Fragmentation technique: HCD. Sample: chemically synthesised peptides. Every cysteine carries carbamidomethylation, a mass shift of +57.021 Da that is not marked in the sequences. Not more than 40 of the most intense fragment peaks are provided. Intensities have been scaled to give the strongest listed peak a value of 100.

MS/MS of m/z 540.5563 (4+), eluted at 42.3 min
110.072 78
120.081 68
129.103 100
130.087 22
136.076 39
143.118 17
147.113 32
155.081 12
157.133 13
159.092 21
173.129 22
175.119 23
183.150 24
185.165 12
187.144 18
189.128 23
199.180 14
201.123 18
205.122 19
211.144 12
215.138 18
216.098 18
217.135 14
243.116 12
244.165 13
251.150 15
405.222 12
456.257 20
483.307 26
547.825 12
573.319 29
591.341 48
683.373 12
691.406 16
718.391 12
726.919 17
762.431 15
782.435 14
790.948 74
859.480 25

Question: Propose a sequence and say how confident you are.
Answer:
1) LTNLHGAASLSEALSLIHRR	0.99

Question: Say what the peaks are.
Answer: 110.072 (imm H) | 790.948 (y15^2+) | 591.341 (y10^2+) | 573.319 (y16^3+) | 483.307 (y8^2+) | 859.480 (y16^2+) | 175.119 (y1) | 173.129 (int(SL-CO)) | 201.123 (int(SL)) | 215.138 (b2) | 216.098 (int(TN)) | 187.144 (a2) | 726.919 (y13^2+) | 691.406 (y12^2+) | 762.431 (y14^2+) | 251.150 (int(LH)) | 782.435 (y15-NH3^2+) | 718.391 (y13-NH3^2+) | 547.825 (y9^2+)

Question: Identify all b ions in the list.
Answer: b2.

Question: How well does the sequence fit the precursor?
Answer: With a calculated m/z of 540.5565, the error comes to -0.5 ppm.

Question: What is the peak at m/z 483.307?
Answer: The peak at m/z 483.307 is the ion y8^2+, which here means the last 8 residues (ALSLIHRR), charge 2+.